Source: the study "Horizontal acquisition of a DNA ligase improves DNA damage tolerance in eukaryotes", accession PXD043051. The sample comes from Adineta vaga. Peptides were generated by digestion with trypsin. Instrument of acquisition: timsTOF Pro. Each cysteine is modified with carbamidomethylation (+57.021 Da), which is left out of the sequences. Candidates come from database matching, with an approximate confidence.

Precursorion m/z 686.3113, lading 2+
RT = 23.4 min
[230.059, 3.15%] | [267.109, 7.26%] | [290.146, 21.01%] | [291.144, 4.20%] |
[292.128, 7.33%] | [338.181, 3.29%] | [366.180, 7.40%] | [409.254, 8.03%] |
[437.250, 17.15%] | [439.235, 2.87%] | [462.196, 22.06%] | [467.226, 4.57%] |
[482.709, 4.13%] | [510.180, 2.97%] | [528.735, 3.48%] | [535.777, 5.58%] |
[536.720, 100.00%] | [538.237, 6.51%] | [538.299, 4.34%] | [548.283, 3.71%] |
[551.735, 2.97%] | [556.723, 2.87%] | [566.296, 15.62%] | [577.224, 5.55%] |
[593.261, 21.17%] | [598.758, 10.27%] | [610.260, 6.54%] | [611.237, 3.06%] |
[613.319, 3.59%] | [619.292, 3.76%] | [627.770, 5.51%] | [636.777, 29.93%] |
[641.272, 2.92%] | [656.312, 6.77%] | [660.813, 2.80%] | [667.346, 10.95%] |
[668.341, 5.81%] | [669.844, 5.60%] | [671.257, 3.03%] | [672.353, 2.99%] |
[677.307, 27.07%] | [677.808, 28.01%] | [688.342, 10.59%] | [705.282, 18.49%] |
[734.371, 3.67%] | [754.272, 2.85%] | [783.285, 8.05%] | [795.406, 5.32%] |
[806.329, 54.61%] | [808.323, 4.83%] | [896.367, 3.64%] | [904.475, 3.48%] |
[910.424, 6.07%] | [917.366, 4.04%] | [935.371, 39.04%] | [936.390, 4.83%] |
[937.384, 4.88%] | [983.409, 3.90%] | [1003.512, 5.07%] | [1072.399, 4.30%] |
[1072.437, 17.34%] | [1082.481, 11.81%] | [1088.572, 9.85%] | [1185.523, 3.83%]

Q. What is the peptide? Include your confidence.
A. VSIHETQDGDDR
Estimated confidence: 99%

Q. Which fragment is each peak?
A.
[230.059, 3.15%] ? | [267.109, 7.26%] internal-HE | [290.146, 21.01%] y2 | [291.144, 4.20%] ? |
[292.128, 7.33%] ? | [338.181, 3.29%] internal-SIH | [366.180, 7.40%] ? | [409.254, 8.03%] ? |
[437.250, 17.15%] b4 | [439.235, 2.87%] ? | [462.196, 22.06%] y4 | [467.226, 4.57%] internal-SIHE |
[482.709, 4.13%] ? | [510.180, 2.97%] ? | [528.735, 3.48%] ? | [535.777, 5.58%] ? |
[536.720, 100.00%] y9(2+) | [538.237, 6.51%] ? | [538.299, 4.34%] a5 | [548.283, 3.71%] b5-18 |
[551.735, 2.97%] ? | [556.723, 2.87%] ? | [566.296, 15.62%] b5 | [577.224, 5.55%] y5 |
[593.261, 21.17%] y10(2+) | [598.758, 10.27%] ? | [610.260, 6.54%] ? | [611.237, 3.06%] ? |
[613.319, 3.59%] ? | [619.292, 3.76%] ? | [627.770, 5.51%] y11-18(2+) | [636.777, 29.93%] y11(2+) |
[641.272, 2.92%] ? | [656.312, 6.77%] ? | [660.813, 2.80%] ? | [667.346, 10.95%] b6 |
[668.341, 5.81%] ? | [669.844, 5.60%] ? | [671.257, 3.03%] ? | [672.353, 2.99%] ? |
[677.307, 27.07%] precursor-18(2+) | [677.808, 28.01%] precursor-17(2+) | [688.342, 10.59%] ? | [705.282, 18.49%] y6 |
[734.371, 3.67%] ? | [754.272, 2.85%] ? | [783.285, 8.05%] ? | [795.406, 5.32%] b7 |
[806.329, 54.61%] y7 | [808.323, 4.83%] ? | [896.367, 3.64%] ? | [904.475, 3.48%] ? |
[910.424, 6.07%] b8 | [917.366, 4.04%] y8-18 | [935.371, 39.04%] y8 | [936.390, 4.83%] ? |
[937.384, 4.88%] ? | [983.409, 3.90%] ? | [1003.512, 5.07%] ? | [1072.399, 4.30%] ? |
[1072.437, 17.34%] y9 | [1082.481, 11.81%] b10 | [1088.572, 9.85%] ? | [1185.523, 3.83%] y10